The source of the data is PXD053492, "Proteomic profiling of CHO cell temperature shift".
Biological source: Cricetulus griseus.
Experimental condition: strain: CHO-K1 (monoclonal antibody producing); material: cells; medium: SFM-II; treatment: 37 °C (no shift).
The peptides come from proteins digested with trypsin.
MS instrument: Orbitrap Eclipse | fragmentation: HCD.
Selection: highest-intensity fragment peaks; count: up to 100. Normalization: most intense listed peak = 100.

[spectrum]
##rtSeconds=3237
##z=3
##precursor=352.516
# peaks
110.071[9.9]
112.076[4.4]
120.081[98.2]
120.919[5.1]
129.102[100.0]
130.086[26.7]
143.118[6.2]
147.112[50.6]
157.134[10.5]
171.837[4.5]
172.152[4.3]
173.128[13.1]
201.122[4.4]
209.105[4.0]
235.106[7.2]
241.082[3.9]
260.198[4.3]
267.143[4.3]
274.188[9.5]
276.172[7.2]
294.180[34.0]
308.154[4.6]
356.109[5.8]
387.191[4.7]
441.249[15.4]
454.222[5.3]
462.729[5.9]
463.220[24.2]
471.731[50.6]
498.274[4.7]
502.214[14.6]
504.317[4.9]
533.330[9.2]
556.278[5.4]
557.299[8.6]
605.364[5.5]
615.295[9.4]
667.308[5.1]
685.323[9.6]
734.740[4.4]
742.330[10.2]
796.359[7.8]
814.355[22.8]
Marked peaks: 147.112 = y1, 294.180 = y2, 441.249 = y3, 556.278 = y4, 685.323 = y5, 814.355 = y6, 471.731 = y7^2, 615.295 = b5, 308.154 = b5^2, 129.102 = y1-18, 130.086 = y1-17, 276.172 = y2-18, 667.308 = y5-18, 796.359 = y6-18, 462.729 = y7-18^2, 463.220 = y7-17^2, 502.214 = KEED internal, 120.081 = imm F
Peptide matches: {"IKEEDFFK": 0.99}
Chemical formula: C50H74N10O15; Backbone bonds with an ion: 7 of 7; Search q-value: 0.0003